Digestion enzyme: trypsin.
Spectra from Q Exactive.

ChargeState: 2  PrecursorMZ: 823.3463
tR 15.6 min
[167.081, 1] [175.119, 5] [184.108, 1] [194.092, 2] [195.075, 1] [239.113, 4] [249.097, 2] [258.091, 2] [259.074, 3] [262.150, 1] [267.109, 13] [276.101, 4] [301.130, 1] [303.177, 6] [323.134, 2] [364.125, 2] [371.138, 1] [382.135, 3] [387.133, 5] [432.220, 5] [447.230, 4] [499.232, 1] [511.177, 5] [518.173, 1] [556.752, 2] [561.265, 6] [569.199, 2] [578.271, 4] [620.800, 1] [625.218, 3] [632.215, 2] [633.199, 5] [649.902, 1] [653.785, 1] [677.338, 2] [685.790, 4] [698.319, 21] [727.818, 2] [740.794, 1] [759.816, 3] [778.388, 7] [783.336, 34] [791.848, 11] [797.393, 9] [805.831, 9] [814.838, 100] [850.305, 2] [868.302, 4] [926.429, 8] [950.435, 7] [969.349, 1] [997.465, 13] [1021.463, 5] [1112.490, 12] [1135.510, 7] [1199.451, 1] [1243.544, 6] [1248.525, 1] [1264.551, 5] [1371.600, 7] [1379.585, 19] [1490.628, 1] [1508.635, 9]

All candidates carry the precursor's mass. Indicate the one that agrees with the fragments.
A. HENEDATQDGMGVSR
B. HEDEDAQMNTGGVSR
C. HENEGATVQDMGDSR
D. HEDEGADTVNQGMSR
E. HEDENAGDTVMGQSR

Which one? E, HEDENAGDTVMGQSR.

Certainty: high
Assignments: 175.119 -> y1, 239.113 -> a2, 249.097 -> b2-H2O, 262.150 -> y2, 267.109 -> b2, 364.125 -> b3-H2O, 382.135 -> b3, 447.230 -> y4, 511.177 -> b4, 578.271 -> y5, 625.218 -> b5, 677.338 -> y6, 778.388 -> y7, 814.838 -> parent-NH3++, 850.305 -> b8-H2O, 868.302 -> b8, 950.435 -> y9, 969.349 -> b9, 1021.463 -> y10, 1135.510 -> y11, 1199.451 -> b11, 1264.551 -> y12, 1379.585 -> y13, 1490.628 -> y14-H2O, 1508.635 -> y14
Probably co-isolated: QM[Oxidation]QMDAEVHEEQR (2+, m/z 823.85): 276.101 -> b2, 303.177 -> y2, 432.220 -> y3, 561.265 -> y4, 698.319 -> y5, 797.393 -> y6, 926.429 -> y7, 997.465 -> y8, 1112.490 -> y9, 1371.600 -> y11